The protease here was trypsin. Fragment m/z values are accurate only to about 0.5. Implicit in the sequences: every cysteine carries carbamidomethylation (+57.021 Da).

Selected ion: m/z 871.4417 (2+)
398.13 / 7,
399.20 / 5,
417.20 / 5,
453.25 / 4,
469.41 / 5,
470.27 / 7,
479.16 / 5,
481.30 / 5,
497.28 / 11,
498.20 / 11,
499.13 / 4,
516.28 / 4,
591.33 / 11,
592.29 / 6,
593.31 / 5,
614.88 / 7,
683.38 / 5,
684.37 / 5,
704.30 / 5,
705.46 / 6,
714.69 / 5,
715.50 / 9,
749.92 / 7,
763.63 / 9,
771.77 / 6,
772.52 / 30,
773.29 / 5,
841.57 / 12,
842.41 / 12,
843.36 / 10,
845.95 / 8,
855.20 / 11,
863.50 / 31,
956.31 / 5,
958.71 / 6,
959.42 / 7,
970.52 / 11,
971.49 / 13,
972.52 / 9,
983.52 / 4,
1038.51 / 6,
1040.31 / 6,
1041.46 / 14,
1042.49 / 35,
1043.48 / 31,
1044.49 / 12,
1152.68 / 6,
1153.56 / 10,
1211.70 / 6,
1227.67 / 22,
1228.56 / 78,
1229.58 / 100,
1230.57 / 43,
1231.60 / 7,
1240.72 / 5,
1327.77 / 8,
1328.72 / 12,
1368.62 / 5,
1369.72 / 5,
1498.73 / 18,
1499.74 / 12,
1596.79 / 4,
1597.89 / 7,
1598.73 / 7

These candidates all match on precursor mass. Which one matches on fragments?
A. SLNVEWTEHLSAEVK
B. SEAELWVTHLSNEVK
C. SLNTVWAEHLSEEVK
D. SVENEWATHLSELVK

Option C, SLNTVWAEHLSEEVK.

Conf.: 99%
Assigned peaks: b7 = 772.52, y10 = 1227.67, y9 = 1041.46, y7 = 841.57, y5 = 591.33, y8 = 970.52, b5-NH3 = 498.20, b5-H2O = 497.28, b4-H2O = 398.13, b9 = 1038.51, y5 13C = 592.29, y6 = 704.30, b6-H2O = 683.38, b5-NH3 13C = 499.13